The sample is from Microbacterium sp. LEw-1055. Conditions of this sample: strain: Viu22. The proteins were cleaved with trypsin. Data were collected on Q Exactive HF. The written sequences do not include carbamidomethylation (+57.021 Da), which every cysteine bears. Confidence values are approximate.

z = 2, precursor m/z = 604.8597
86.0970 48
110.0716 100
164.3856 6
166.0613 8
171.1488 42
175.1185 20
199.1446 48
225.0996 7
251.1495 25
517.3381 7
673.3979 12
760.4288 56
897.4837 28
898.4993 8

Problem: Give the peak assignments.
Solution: 175.1185 [y1], 673.3979 [y6], 760.4288 [y7], 897.4837 [y8], 199.1446 [b2], 171.1488 [a2], 225.0996 [int HS], 251.1495 [int IH], 86.0970 [imm(L/I)], 110.0716 [imm(H)]

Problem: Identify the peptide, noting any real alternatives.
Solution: {"VVIHSANITVR": "99%"}

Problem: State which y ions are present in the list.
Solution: y1, y6, y7 and y8.